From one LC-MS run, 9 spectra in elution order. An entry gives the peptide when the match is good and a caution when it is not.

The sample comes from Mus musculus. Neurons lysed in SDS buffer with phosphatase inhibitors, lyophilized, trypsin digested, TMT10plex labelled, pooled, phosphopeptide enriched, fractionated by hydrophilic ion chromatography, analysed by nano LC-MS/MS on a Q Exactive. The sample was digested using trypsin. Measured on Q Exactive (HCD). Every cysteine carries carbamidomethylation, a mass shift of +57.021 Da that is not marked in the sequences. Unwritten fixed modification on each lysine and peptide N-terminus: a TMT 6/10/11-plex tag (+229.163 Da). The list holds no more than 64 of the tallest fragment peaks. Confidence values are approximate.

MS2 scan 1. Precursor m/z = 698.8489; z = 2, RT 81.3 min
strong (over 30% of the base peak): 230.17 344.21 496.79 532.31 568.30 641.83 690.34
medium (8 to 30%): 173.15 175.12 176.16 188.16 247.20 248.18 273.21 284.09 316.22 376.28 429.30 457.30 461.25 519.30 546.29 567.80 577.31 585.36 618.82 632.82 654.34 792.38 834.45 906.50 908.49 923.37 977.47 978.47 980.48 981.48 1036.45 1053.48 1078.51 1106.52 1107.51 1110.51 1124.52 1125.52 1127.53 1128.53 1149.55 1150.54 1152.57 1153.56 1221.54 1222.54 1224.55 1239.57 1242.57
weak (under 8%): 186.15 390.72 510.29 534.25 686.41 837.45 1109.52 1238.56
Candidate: NLQTVNVDEN, carrying a sodium ion in place of a proton (+21.982 Da) at an undetermined site
Reliability: toss-up
Runners-up: none in contention
Identified fragments:
| m/z | ion |
|---|---|
| 230.17 | intact tag |
| 344.21 | b1 |
| 690.34 | prec-NH3^2 |
| 316.22 | a1 |
| 284.09 | y2 |
| 1036.45 | y9-NH3 |
| 1053.48 | y9 |
| 585.36 | b3 |
| 429.30 | a2 |
| 457.30 | b2 |
| 923.37 | y8-NH3 |
| 686.41 | b4 |

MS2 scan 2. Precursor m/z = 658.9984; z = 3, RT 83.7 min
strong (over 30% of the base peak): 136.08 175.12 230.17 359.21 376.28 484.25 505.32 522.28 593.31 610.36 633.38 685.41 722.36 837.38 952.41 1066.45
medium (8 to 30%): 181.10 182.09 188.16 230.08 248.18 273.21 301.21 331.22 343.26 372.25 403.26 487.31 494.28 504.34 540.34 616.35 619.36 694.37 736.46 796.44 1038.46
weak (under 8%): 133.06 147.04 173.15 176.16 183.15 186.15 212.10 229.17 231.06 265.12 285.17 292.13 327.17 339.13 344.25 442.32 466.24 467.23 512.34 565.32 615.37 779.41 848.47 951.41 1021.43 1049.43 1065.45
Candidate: EYAEDDNIYQQ(+0.98)K
Reliability: very likely
Runners-up: EYAEDDNIYQ(+0.98)QK, long shot
Mods: deamidation on Q11; Chemical formula: C81[13C]8H133N17[15N]2O31; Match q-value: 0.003; Protein match: Ubiquitin thioesterase OTUB1 (Otub1, Q7TQI3); Species: Mus musculus; Residues whose order the peaks leave open: none
Identified fragments for the leading candidate:
| m/z | ion |
|---|---|
| 230.17 | intact tag |
| 376.28 | y1 |
| 136.08 | imm. Y |
| 952.41 | b6 |
| 1066.45 | b7 |
| 522.28 | b2 |
| 593.31 | b3 |
| 633.38 | y3 |
| 505.32 | y2 |
| 837.38 | b5 |
| 359.21 | b1 |
| 722.36 | b4 |
| 796.44 | y4 |
| 616.35 | y3-NH3 |
| 487.31 | y2-H2O |
| 331.22 | a1 |
| 494.28 | a2 |
| 230.08 | int(DN) |
| 694.37 | a4 |
| 1038.46 | a7 |
| 1049.43 | b7-NH3 |
| 292.13 | int(YQ) |
| 565.32 | a3 |
| 231.06 | int(DD) |
| 615.37 | y3-H2O |
| 779.41 | y4-NH3 |

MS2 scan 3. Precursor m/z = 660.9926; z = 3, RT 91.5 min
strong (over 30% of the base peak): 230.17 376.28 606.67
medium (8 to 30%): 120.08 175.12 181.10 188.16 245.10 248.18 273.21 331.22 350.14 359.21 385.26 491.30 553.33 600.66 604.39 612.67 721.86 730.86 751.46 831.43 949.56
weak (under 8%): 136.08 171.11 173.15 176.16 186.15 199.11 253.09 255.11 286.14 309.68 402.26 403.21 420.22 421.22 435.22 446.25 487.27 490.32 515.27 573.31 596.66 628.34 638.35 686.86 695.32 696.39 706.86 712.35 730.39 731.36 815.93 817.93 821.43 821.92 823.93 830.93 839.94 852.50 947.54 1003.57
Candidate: ESS(+79.97)M(+15.99)DRPTFLDK as its M+1 isotope
Reliability: very likely
Runners-up: none in contention
Mods: phosphorylation on S3 and oxidation on M4; Chemical formula: C76[13C]8H137N18[15N]2O30PS; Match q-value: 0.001; Protein match: Trinucleotide repeat-containing gene 6C protein (Tnrc6c, Q3UHC0); Species: Mus musculus; Residues whose order the peaks leave open: S3-D5
Identified fragments:
| m/z | ion |
|---|---|
| 230.17 | intact tag |
| 376.28 | y1 |
| 359.21 | b1 |
| 120.08 | imm. F |
| 491.30 | y2 |
| 331.22 | a1 |
| 949.56 | y6 |
| 604.39 | y3 |
| 553.33 | y7^2 |
| 751.46 | y4 |
| 515.27 | b3-H3PO4 |
| 852.50 | y5 |
| 446.25 | b2 |

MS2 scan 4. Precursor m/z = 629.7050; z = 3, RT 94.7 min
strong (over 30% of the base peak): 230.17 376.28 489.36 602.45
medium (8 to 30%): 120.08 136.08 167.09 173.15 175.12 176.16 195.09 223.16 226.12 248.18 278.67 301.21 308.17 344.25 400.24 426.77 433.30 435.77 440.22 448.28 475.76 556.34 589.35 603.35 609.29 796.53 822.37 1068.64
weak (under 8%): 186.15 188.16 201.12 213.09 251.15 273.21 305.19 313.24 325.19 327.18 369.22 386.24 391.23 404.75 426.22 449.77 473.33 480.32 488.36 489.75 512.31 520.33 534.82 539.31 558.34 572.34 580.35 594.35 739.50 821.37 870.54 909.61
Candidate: RTS(+79.97)PQVLGHILK
Reliability: very likely
Runners-up: RT(+79.97)SPQVLGHILK, long shot
Mods: phosphorylation on S3; Chemical formula: C76[13C]8H146N21[15N]2O23P; Protein match: FMR1-interacting protein NUFIP2 (Nufip2, Q5F2E7); Species: Mus musculus; Residues whose order the peaks leave open: R1-Q5
Identified fragments for the leading candidate:
| m/z | ion |
|---|---|
| 230.17 | intact tag |
| 376.28 | y1 |
| 489.36 | y2 |
| 602.45 | y3 |
| 556.34 | b3-H3PO4 |
| 796.53 | y5 |
| 278.67 | b3-H3PO4^2 |
| 440.22 | b5^2 |
| 308.17 | int(LGH) |
| 909.61 | y6 |
| 325.19 | int(PQV) |
| 594.35 | b9-H3PO4^2 |
| 739.50 | y4 |
| 489.75 | b6^2 |
| 391.23 | b5-H3PO4^2 |

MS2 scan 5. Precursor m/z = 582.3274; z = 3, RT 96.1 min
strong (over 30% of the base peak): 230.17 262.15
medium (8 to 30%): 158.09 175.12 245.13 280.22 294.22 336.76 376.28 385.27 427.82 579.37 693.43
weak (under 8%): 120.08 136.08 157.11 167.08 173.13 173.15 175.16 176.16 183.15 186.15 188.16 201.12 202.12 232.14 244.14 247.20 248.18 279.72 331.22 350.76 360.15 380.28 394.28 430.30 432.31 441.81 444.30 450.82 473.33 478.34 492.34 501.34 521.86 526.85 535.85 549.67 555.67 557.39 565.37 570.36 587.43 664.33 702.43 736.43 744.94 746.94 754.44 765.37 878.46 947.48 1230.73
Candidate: KLSLTSS(+79.97)LN(+0.98)SR
Reliability: likely
Runners-up: none in contention
Identified fragments:
| m/z | ion |
|---|---|
| 262.15 | y2 |
| 230.17 | intact tag |
| 175.12 | y1 |
| 158.09 | y1-NH3 |
| 385.27 | b3-H2O^2 |
| 245.13 | y2-NH3 |
| 294.22 | b1^2 |
| 579.37 | b7-H3PO4^2 |
| 693.43 | b9-H3PO4^2 |
| 441.81 | b4-H2O^2 |
| 492.34 | b5-H2O^2 |
| 535.85 | b6-H2O^2 |
| 394.28 | b3^2 |
| 350.76 | b2^2 |
| 549.67 | prec-H3PO4^3 |
| 947.48 | y9-H3PO4 |
| 244.14 | y2-H2O |
| 501.34 | b5^2 |
| 587.43 | b1 |
| 201.12 | int(LS) |
| 157.11 | y1-H2O |
| 450.82 | b4^2 |
| 173.13 | int(LS-CO) |
| 360.15 | y3-NH3 |

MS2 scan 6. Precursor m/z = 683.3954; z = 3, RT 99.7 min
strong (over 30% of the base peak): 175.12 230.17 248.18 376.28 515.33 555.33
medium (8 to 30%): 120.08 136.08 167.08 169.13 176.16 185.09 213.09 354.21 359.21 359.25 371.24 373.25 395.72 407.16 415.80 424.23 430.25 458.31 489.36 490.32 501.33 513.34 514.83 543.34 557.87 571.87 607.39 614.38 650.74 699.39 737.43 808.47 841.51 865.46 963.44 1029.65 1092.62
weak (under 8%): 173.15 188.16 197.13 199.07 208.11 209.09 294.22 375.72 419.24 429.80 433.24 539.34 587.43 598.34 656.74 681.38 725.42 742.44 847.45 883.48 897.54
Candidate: KASIGNIALS(+79.97)PSPVR
Reliability: near certain
Runners-up: none in contention
Mods: phosphorylation on S10; Chemical formula: C82[13C]8H157N22[15N]2O27P; Protein match: SH3-containing GRB2-like protein 3-interacting protein 1 (Sgip1, Q8VD37); Species: Mus musculus; Residues whose order the peaks leave open: A2-S3, L9-S10, P11-S12, P13-V14
Identified fragments:
| m/z | ion |
|---|---|
| 230.17 | intact tag |
| 515.33 | b6^2 |
| 555.33 | y5 |
| 175.12 | y1 |
| 571.87 | b7^2 |
| 373.25 | b3^2 |
| 458.31 | b5^2 |
| 607.39 | b8^2 |
| 354.21 | y3-NH3 |
| 808.47 | y8-H3PO4 |
| 1029.65 | b6 |
| 650.74 | prec-H3PO4^3 |
| 737.43 | y7-H3PO4 |
| 1092.62 | y11-H3PO4 |
| 371.24 | y3 |
| 294.22 | b1^2 |
| 429.80 | b4^2 |
| 587.43 | b1 |

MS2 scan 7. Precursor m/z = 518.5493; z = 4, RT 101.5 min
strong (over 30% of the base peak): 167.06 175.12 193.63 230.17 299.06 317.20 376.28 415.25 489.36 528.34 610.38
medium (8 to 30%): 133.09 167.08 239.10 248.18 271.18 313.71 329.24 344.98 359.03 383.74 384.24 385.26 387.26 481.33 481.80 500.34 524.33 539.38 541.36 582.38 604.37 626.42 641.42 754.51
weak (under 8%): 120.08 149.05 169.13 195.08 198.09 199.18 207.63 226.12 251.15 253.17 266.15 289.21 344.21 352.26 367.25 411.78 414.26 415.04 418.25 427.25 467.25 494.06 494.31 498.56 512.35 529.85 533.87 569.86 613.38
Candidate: SPPVLGSAAAS(+79.97)PVHLK as its M+2 isotope
Reliability: likely
Runners-up: SPPVLGS(+79.97)AAASPVHLK as its M+2 isotope, long shot
Identified fragments for the leading candidate:
| m/z | ion |
|---|---|
| 230.17 | intact tag |
| 317.20 | b1 |
| 376.28 | y1 |
| 610.38 | b4 |
| 489.36 | y2 |
| 626.42 | y3 |
| 313.71 | y3^2 |
| 582.38 | a4 |
| 481.80 | y7-H3PO4^2 |
| 414.26 | b2 |
| 289.21 | a1 |
| 411.78 | y5^2 |

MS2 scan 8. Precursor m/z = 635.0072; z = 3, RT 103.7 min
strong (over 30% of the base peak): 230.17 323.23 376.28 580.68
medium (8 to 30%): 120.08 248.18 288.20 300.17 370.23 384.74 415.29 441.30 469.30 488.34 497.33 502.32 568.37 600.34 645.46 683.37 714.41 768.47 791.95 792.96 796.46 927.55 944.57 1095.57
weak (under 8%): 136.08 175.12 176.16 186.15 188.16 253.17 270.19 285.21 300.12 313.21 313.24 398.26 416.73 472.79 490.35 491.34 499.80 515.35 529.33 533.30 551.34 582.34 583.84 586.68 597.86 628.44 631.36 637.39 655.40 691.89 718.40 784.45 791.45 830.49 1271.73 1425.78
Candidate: M(+15.99)GVMT(+79.97)LPSDLRK as its M+1 isotope
Reliability: very likely
Runners-up: none in contention
Mods: oxidation on M1 and phosphorylation on T5; Chemical formula: C73[13C]8H143N18[15N]2O25PS2; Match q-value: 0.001; Residues whose order the peaks leave open: M1-V3, M4-T5, P7-D9, L10-R11
Identified fragments:
| m/z | ion |
|---|---|
| 230.17 | intact tag |
| 323.23 | y3^2 |
| 376.28 | y1 |
| 469.30 | b3-CH4SO |
| 944.57 | y6 |
| 927.55 | y6-NH3 |
| 645.46 | y3 |
| 714.41 | y11-H3PO4^2 |
| 600.34 | b4-CH4SO |
| 370.23 | b2-CH4SO |
| 472.79 | y6^2 |
| 515.35 | y2-NH3 |
| 830.49 | y5-NH3 |
| 300.12 | int(PSD) |
| 533.30 | b3 |
| 1271.73 | y9-H3PO4 |
| 628.44 | y3-NH3 |
| 529.33 | y7^2 |

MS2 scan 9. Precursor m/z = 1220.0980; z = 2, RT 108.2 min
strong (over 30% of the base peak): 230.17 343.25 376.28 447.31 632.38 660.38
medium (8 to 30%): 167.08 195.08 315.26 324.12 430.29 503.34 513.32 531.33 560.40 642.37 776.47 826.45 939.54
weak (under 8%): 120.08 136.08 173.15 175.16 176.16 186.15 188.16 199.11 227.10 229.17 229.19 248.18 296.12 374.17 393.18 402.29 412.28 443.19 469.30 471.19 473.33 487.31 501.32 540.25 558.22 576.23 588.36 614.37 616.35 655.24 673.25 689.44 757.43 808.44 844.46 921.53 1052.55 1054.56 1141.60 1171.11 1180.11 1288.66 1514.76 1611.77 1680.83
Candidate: LSTEPSPEFS(+79.97)N(+0.98)YSEIAK as its M+1 isotope
Reliability: very likely
Runners-up: none in contention
Mods: phosphorylation on S10 and deamidation on N11; Chemical formula: C100[13C]8H167N20[15N]2O39P; Protein match: Reticulon-4 (Rtn4, Q99P72); Species: Mus musculus; Residues whose order the peaks leave open: P7-S10
Identified fragments:
| m/z | ion |
|---|---|
| 230.17 | intact tag |
| 660.38 | b4 |
| 376.28 | y1 |
| 343.25 | b1 |
| 632.38 | a4 |
| 447.31 | y2 |
| 430.29 | b2 |
| 531.33 | b3 |
| 315.26 | a1 |
| 826.45 | b6-H2O |
| 560.40 | y3 |
| 939.54 | y6 |
| 503.34 | a3 |
| 776.47 | y5 |
| 642.37 | b4-H2O |
| 513.32 | b3-H2O |
| 689.44 | y4 |
| 227.10 | int(EP) |
| 412.28 | b2-H2O |
| 402.29 | a2 |
| 1680.83 | y13-H3PO4 |
| 844.46 | b6 |
| 136.08 | imm. Y |
| 120.08 | imm. F |
| 757.43 | b5 |
| 1054.56 | y7 |
| 1052.55 | b8-H2O |
| 374.17 | int(PEF) |
| 199.11 | int(EP-CO) |
| 921.53 | y6-H2O |